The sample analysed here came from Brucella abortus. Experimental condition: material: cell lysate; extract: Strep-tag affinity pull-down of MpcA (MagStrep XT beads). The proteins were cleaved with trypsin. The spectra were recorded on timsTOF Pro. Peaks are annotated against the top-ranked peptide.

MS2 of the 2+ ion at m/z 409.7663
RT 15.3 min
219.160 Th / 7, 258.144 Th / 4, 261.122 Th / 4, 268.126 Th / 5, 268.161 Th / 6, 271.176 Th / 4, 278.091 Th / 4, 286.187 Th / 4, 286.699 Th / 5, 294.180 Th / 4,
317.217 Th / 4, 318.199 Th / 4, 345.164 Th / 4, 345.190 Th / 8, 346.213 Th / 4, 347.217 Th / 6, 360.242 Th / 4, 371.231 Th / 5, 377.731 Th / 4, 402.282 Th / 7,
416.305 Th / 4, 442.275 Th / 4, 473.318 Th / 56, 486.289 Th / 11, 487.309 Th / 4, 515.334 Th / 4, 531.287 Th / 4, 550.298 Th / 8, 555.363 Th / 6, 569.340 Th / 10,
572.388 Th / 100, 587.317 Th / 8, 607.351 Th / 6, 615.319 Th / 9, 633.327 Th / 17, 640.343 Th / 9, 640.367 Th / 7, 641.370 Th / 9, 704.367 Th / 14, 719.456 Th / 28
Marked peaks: {"402.282": "y3", "473.318": "y4", "572.388": "y5", "286.699": "y5^2", "719.456": "y6", "346.213": "b3", "286.187": "y2-NH3", "555.363": "y5-NH3"}
Proposed peptide: VFVAVKR
Assignment confidence: 0.95
Formula: C39H67N11O8
Error: +0.8 ppm
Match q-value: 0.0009
Taxon: Brucella abortus
Observed mass: 817.518 Da